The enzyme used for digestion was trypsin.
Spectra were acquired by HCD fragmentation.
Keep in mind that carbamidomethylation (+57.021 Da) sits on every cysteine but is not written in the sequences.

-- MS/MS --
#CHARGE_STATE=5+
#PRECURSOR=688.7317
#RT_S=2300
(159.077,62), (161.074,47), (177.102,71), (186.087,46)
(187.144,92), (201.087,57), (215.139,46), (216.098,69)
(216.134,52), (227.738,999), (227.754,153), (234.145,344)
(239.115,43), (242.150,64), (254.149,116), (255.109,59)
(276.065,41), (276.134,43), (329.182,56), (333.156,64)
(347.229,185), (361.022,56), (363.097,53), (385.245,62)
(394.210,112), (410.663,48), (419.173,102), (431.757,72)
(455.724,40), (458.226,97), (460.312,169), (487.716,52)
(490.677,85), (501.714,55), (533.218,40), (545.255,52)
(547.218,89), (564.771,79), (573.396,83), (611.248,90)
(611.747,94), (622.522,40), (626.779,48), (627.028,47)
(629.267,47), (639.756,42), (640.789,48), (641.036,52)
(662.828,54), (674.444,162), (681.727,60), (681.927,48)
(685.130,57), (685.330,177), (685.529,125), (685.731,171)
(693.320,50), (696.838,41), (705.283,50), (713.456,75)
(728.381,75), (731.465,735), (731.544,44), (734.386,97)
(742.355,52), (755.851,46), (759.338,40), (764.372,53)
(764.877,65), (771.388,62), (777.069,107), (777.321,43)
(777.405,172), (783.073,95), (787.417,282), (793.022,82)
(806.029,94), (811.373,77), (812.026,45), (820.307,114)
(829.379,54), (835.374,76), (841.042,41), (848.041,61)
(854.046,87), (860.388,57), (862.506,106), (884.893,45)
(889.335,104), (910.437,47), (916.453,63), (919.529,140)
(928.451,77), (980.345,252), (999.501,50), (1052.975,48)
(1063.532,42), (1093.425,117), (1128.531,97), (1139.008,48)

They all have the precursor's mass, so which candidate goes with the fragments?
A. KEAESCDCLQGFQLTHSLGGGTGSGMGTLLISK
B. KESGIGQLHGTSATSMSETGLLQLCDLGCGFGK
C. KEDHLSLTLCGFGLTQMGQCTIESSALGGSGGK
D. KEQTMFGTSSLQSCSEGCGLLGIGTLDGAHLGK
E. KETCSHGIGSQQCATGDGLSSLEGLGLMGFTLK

KEAESCDCLQGFQLTHSLGGGTGSGMGTLLISK, listed as A. Matched b and y ions: 28 for A, 0 for B, 1 for C, 0 for D and 0 for E.

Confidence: probable, 85%
Competing matches: KEAESCDCLQGFQLTHSLGGGTGSGMGTLLLSK, outside chance, 15%
Fragment annotation (best match):
159.077 internal GT
186.087 internal QG
187.144 internal LT-CO
201.087 internal EA
215.139 internal LT
216.098 internal GGT
216.134 y2-H2O+
234.145 y2+
239.115 internal TH
242.150 internal LQ
276.065 internal CD
276.134 internal FQ
329.182 b3+
333.156 internal QGF
347.229 y3+
363.097 internal SCD
385.245 internal GTLL
410.663 b7++
431.757 y8++
458.226 b4+
460.312 y4+
490.677 b8++
545.255 b5+
547.218 b9++
573.396 y5+
611.248 b10++
611.747 b10++ iso1
639.756 b11++
674.444 y6+
685.130 prec-H2O^5
685.330 prec-NH3^5
685.529 prec-NH3^5 iso1
685.731 prec-NH3^5 iso2
705.283 b6+
713.456 y7-H2O+
731.465 y7+
759.338 b21+++
777.321 b13++
783.073 y24+++
793.022 b22+++
812.026 b23+++
820.307 b7+
841.042 b24+++
862.506 y8+
919.529 y9+
980.345 b8+
1052.975 b18++
1093.425 b9+
Likely also present: AYHEQLSVAEITNACFEPANQMVK, 4+, precursor 688.33. Ions: b5+ 629.267, b6+ 742.355, y7+ 787.417, b7+ 829.379, y8+ 916.453, b8+ 928.451, b10+ 1128.531